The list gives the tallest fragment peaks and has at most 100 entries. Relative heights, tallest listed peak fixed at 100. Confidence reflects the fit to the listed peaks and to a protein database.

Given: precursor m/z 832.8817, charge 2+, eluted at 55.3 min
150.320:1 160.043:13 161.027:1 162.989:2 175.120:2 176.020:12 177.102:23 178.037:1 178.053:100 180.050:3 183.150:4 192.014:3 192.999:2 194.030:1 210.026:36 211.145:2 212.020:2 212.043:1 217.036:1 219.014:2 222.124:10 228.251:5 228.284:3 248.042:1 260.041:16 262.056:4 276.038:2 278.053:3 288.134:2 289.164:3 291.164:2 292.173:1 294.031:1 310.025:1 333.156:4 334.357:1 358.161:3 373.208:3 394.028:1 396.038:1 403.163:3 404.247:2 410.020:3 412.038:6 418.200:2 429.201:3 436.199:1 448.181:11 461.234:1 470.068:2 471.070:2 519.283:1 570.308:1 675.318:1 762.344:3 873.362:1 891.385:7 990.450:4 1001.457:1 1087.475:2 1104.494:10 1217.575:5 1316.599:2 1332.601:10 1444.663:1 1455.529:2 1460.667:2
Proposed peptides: {"[Carbamidomethyl]-FQDINVENTEENR": "very likely, 90%"}
Calculated mass: 1663.7438 Da | Mass error: +3.0 ppm | Matched intensity: 24% | Source protein: Structure-specific endonuclease subunit SLX1 homolog (DBV15_02247, A0A4S2KTV7) | Residues: 49-61
Ions assigned: 175.12 -> y1+, 289.16 -> y2+, 418.20 -> y3+, 762.34 -> y6+, 891.39 -> y7+, 990.45 -> y8+, 1104.49 -> y9+, 1217.58 -> y10+, 1332.60 -> y11+, 1460.67 -> y12+, 333.16 -> b2+, 448.18 -> b3+, 675.32 -> b5+, 873.36 -> y7-H2O+, 1087.48 -> y9-NH3+, 177.10 -> a1+

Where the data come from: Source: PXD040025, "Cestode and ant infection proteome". Sample organism: Temnothorax nylanderi. Protein digestion was performed with trypsin. Precursors were fragmented using HCD; instrument: Q Exactive HF.